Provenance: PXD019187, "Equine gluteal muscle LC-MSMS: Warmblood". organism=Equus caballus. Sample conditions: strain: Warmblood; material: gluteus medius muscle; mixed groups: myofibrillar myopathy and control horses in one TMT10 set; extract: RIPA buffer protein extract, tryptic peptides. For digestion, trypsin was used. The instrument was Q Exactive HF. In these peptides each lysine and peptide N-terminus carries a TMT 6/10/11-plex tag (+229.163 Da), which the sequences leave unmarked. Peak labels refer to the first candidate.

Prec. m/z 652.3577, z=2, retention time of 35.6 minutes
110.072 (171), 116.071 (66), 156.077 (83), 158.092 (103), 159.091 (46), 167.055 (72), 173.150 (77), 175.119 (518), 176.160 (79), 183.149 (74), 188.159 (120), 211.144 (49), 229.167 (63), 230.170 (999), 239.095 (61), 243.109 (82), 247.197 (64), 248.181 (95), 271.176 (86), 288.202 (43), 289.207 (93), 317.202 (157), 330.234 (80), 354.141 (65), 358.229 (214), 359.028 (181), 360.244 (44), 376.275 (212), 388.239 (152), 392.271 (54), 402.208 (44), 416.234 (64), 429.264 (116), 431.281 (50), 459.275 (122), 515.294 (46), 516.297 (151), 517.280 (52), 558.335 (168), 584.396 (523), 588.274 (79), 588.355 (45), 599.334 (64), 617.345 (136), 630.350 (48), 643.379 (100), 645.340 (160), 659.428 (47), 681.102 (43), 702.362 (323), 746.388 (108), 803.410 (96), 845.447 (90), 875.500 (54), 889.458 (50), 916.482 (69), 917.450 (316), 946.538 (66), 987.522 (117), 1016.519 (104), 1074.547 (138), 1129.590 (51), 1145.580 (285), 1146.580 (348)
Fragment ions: 158.092 y1-NH3 | 175.119 y1 | 230.170 whole tag | 271.176 y2-NH3 | 288.202 y2 | 289.207 a1 | 317.202 b1 | 360.244 a2 | 388.239 b2 | 431.281 a3 | 459.275 b3 | 516.297 b4 | 558.335 y5 | 599.334 b5-H2O | 617.345 b5 | 746.388 b6 | 803.410 b7 | 845.447 y8 | 889.458 a8 | 916.482 y9 | 917.450 b8 | 987.522 y10 | 1016.519 b9
Ranking:
- SAAGTEGNVLR	0.99
Chemical formula: C51[13C]4H95N16[15N]O19 | Monoisotopic mass: 1302.7095 Da | Share of listed intensity explained: 45% | Protein: Complement component C7 (C7, A0A9L0TLN0) | Protein positions: 575-585 | Protein's organism: Equus caballus